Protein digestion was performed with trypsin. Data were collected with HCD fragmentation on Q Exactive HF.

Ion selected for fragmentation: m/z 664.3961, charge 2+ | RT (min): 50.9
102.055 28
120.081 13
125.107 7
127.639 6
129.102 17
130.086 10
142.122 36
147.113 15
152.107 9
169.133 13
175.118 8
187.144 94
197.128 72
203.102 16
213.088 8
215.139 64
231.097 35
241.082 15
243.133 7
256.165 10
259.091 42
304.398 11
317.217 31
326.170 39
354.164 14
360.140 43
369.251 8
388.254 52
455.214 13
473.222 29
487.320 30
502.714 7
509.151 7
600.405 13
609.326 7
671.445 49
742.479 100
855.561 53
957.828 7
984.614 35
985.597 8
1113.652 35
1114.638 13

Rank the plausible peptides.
{"LTEEIAALVAGIK": "99%"}

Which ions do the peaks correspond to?
immonium E (102.055) | y1-H2O (129.102) | y1-NH3 (130.086) | y1 (147.113) | a2 (187.144) | b2-H2O (197.128) | int. TE-CO (203.102) | int. TE-H2O (213.088) | b2 (215.139) | int. TE (231.097) | int. EE-H2O (241.082) | int. EI (243.133) | int. IAA (256.165) | int. EE (259.091) | y3 (317.217) | b3-H2O (326.170) | int. TEE (360.140) | int. IAAL (369.251) | y4 (388.254) | b4-H2O (455.214) | b4 (473.222) | y5 (487.320) | y6 (600.405) | y7 (671.445) | y8 (742.479) | y9 (855.561) | y10 (984.614) | y11 (1113.652)

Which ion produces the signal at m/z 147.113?
For m/z 147.113, the assignment is y1: the last residue (K), charge 1+.